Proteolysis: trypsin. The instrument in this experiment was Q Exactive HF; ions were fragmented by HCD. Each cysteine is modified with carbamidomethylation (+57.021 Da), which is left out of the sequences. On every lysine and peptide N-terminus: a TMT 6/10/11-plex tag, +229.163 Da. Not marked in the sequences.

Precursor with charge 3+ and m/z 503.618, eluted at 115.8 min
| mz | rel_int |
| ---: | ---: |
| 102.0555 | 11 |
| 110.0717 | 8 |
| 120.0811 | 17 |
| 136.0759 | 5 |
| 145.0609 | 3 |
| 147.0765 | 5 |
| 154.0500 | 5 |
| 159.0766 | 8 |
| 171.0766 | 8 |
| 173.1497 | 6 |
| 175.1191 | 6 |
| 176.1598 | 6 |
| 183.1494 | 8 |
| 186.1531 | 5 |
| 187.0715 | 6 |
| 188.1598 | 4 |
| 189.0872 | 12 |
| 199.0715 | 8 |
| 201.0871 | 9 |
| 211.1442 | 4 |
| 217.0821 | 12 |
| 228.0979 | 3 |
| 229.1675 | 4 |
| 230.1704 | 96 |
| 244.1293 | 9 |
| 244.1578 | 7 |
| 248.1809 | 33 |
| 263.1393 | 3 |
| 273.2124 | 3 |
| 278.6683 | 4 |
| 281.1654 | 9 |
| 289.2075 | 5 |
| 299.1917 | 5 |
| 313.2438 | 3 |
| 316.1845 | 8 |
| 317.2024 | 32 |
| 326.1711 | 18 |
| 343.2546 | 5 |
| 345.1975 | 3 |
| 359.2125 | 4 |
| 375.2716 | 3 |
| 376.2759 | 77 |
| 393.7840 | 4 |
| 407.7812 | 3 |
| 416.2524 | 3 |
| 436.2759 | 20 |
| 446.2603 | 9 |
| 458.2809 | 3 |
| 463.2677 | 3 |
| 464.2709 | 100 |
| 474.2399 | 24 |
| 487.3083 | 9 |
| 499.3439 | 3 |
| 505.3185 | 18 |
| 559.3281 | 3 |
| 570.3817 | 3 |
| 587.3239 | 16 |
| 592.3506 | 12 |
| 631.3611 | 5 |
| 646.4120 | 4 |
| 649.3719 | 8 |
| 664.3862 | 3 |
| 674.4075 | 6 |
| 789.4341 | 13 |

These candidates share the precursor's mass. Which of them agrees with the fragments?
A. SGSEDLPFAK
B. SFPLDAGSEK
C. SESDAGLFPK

Pick B, SFPLDAGSEK. Matched b and y ions by option: 2 for A, 8 for B and 2 for C.

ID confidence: 99%
Peak annotations:
mz,ion
102.0555,imm E
120.0811,imm F
145.0609,internal-GS
159.0766,internal-DA-CO
183.1494,internal-PL-CO
187.0715,internal-DA
189.0872,internal-SE-CO
199.0715,internal-SE-H2O
211.1442,internal-PL
217.0821,internal-SE
230.1704,whole tag
244.1578,y2-H2O^2+
289.2075,a1
316.1845,y4-H2O^2+
317.2024,b1
326.1711,internal-PLD
376.2759,y1
436.2759,a2
446.2603,b2-H2O
464.2709,b2
487.3083,y2-H2O
505.3185,y2
592.3506,y3
631.3611,y4-H2O
646.4120,a4
649.3719,y4
674.4075,b4
789.4341,b5